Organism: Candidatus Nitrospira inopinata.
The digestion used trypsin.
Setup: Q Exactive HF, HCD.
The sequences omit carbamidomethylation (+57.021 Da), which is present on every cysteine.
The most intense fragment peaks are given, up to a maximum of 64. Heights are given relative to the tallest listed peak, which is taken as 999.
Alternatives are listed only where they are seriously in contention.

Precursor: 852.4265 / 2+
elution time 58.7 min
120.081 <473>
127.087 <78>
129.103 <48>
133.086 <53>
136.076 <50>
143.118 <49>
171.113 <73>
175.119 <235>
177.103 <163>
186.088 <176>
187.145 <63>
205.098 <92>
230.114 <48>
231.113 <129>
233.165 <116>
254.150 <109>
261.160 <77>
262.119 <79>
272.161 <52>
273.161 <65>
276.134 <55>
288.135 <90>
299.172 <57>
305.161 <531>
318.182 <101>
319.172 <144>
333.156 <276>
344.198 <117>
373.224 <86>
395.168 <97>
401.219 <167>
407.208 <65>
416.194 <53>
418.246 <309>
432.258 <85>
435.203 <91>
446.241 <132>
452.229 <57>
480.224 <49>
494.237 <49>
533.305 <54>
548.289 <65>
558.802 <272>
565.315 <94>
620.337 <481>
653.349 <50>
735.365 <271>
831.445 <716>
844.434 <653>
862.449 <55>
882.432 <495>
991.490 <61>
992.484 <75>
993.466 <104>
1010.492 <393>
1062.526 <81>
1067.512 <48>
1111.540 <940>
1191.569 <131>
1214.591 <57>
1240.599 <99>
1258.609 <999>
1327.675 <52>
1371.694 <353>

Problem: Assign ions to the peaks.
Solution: y1 (175.119), y3 (319.172), y4 (432.258), y5 (533.305), y6 (620.337), y7 (735.365), y8 (882.432), y9 (1010.492), y10 (1111.540), y11 (1258.609), y12 (1371.694), b3 (186.088), b4 (333.156), b5 (446.241), y9-H2O (992.484), y9-NH3 (993.466), y11-H2O (1240.599), a4 (305.161), a5 (418.246), int LG-CO (143.118), int LG (171.113), int GF-CO (177.103), int GF (205.098), int TQ (230.114), int FL-CO (233.165), int TLG-H2O (254.150), int FL (261.160), int TLG (272.161), int QF (276.134), int GFL (318.182), F immonium (120.081)

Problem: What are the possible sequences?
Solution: GAGFLFTQFDSTLGSR
Assignment confidence: 0.99

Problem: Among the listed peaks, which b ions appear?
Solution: b3, b4 and b5.

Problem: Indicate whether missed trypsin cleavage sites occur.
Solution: None.

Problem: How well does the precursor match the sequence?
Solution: m/z calculated: 852.4230. Resulting error: +4.1 ppm.

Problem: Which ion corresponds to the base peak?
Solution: The peak at m/z 1258.609 is assigned to y11, which represents the last 11 residues (FTQFDSTLGSR), charge 1+.